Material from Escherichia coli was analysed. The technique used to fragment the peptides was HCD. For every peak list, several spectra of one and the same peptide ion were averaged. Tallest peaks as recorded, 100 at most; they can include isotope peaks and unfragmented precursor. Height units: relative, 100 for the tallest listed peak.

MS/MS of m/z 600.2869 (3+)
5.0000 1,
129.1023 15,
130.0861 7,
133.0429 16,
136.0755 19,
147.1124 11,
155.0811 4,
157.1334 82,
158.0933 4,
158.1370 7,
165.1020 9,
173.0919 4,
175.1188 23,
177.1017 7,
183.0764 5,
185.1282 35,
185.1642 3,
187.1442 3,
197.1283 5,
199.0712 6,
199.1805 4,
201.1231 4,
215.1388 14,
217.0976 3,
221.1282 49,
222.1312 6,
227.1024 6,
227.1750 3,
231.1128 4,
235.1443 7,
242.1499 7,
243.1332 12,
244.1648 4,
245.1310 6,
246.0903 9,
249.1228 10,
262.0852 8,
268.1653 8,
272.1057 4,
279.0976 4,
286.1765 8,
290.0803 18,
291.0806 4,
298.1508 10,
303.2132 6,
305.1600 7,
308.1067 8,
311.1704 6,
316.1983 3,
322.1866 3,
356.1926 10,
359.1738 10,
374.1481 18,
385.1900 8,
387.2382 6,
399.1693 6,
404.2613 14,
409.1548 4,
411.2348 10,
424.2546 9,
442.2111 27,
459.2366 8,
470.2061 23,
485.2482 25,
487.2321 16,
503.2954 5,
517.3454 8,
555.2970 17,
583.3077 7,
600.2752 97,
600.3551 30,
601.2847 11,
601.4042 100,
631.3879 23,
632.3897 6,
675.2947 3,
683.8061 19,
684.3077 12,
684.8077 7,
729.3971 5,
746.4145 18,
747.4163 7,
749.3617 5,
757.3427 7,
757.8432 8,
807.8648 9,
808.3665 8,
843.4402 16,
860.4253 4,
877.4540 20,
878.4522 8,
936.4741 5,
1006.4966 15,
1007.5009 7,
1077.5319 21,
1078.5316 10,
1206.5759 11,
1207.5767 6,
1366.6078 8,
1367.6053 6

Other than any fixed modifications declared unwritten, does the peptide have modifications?
Yes, it has carbamidomethylation on C5.

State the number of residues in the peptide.
Residue count: 15.

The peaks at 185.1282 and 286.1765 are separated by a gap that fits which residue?
gap=101.0483; residue=threonine (T); residue mass=101.0477

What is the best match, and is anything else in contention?
ALTFC[Carbamidomethyl]EAEMDNLTRK (0.99)

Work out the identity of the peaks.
{"147.1124": "y1+", "303.2132": "y2+", "404.2613": "y3+", "517.3454": "y4+", "631.3879": "y5+", "316.1983": "y5++", "746.4145": "y6+", "877.4540": "y7+", "1006.4966": "y8+", "1077.5319": "y9+", "1206.5759": "y10+", "1366.6078": "y11+", "683.8061": "y11++", "757.3427": "y12++", "807.8648": "y13++", "185.1282": "b2+", "286.1765": "b3+", "129.1023": "y1-H2O+", "130.0861": "y1-NH3+", "387.2382": "y3-NH3+", "860.4253": "y7-NH3+", "675.2947": "y11-NH3++", "268.1653": "b3-H2O+", "157.1334": "a2+", "409.1548": "int TFC[Carbamidomethyl]", "133.0429": "imm(C(cam))", "158.1370": "a2+ 13C", "632.3897": "y5+ 13C", "684.3077": "y11++ 13C", "684.8077": "y11++ 13C2", "747.4163": "y6+ 13C", "757.8432": "y12++ 13C", "808.3665": "y13++ 13C", "878.4522": "y7+ 13C", "1007.5009": "y8+ 13C", "1078.5316": "y9+ 13C", "1207.5767": "y10+ 13C", "1367.6053": "y11+ 13C"}

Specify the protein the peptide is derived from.
Chromosome partition protein MukB (mukB, P22523), residues 1081 to 1095.

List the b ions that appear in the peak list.
b2 and b3.